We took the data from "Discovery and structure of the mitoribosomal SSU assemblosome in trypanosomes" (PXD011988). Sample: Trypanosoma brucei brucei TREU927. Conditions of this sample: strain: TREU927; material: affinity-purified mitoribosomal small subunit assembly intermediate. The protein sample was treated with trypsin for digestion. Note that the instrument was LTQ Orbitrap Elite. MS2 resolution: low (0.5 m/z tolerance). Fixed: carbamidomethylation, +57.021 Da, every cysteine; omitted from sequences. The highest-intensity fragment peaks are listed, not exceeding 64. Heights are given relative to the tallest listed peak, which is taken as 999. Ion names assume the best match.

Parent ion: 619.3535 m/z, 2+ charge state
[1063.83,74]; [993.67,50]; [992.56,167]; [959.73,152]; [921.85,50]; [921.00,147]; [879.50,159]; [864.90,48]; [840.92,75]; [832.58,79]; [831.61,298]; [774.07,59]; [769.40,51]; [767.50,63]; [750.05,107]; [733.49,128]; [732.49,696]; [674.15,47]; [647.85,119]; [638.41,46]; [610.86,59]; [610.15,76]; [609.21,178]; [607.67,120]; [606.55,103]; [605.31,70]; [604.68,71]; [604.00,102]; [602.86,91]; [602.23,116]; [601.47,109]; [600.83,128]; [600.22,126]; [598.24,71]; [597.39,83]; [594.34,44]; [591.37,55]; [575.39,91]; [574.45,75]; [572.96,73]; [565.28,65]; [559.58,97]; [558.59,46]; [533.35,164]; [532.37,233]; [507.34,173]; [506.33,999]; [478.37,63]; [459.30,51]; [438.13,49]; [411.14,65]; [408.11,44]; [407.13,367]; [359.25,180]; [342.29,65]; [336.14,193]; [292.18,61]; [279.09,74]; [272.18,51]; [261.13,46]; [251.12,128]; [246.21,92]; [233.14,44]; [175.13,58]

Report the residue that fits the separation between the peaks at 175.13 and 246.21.
Gap of 71.08 observed, consistent with residue mass 71.04 for alanine (A).

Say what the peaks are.
175.13 → y1
246.21 → y2
251.12 → a2
261.13 → b2-H2O
279.09 → b2
336.14 → b3
342.29 → y3-NH3
359.25 → y3
407.13 → b4
408.11 → b4 13C
506.33 → y4
507.34 → y4 13C
591.37 → a6
732.49 → y6
733.49 → y6 13C
831.61 → y7
832.58 → y7 13C
879.50 → b8
959.73 → y9
992.56 → b9
993.67 → b9 13C

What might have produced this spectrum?
DYGAVLLFLAR
Match confidence: high

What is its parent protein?
Uncharacterized protein (Tb06.3A7.700, Q585C7), residues 186 to 196.